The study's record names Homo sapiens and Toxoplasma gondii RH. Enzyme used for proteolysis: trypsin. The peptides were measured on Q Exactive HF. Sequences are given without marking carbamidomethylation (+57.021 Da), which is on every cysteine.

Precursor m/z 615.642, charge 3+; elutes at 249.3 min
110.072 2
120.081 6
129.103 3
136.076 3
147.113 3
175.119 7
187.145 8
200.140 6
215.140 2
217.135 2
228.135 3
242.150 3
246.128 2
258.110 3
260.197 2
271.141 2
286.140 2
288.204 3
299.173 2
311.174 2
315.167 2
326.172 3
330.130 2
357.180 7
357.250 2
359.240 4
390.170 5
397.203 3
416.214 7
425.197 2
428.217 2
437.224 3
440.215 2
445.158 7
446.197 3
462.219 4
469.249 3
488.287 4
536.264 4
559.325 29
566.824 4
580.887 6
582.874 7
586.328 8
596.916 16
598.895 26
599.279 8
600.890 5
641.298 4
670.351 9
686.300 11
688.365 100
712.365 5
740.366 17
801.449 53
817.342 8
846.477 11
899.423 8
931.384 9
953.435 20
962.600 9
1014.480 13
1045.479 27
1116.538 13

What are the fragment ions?
  175.119 y1+
  359.240 y3+
  488.287 y4+
  559.325 y5+
  688.365 y6+
  801.449 y7+
  242.150 b3+
  357.180 b4+
  686.300 b7+
  817.342 b8+
  931.384 b9+
  670.351 y6-H2O+
  258.110 int AAD
  330.130 int EEA
  445.158 int ADEE

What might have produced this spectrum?
VAADEEAMNLIEAEIAR
How sure: 99%
Not ruled out: none close
Probably co-isolated: NLAGEVAAAFADIHGEEK (3+), giving y1+ 147.113, b2+ 228.135, b3+ 299.173, y4+ 462.219, y5+ 599.279, y6+ 712.365, y10+ 1116.538